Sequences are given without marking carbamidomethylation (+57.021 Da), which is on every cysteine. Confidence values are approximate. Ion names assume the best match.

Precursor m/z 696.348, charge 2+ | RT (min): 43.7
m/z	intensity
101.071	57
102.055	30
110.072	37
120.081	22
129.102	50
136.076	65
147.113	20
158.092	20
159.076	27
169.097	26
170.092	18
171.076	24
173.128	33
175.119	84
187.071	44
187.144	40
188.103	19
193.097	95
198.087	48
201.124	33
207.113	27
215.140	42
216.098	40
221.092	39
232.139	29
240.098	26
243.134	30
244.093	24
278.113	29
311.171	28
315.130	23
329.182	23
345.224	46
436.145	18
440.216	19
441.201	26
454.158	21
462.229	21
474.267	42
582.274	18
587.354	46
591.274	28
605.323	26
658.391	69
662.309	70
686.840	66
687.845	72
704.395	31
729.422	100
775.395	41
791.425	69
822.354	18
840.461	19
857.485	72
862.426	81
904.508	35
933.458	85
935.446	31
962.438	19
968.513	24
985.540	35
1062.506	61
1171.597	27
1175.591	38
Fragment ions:
- 175.119: y1 +R
- 345.224: y3 +GL
- 474.267: y4 +E
- 587.354: y5 +L
- 658.391: y6 +A
- 729.422: y7 +A
- 857.485: y8 +Q
- 985.540: y9 +Q
- 1171.597: y11 +GE
- 221.092: b2 +GY
- 278.113: b3 +G
- 158.092: y1-NH3
- 840.461: y8-NH3
- 968.513: y9-NH3
- 193.097: a2
- 315.130: GEQ internal
- 101.071: Imm-Q
- 102.055: Imm-E
- 136.076: Imm-Y
Putative IDs:
* GYGEQQAALEGLR 99%
PTMs: none | Calculated mass: 1390.6841 Da | Share of listed intensity explained: 37% | Organism: Myxococcus xanthus | Measured neutral mass: 1390.681 Da | Order not shown by the fragments: G1-Y2, G11-L12

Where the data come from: The sample material stems from Myxococcus xanthus DK 1622. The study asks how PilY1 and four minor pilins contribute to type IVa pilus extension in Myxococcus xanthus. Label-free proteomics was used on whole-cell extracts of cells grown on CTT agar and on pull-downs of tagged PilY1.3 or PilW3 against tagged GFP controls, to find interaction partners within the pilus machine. Sample details: strain: DK1622 derivative. Digestion enzyme: trypsin. Data acquired on Q Exactive.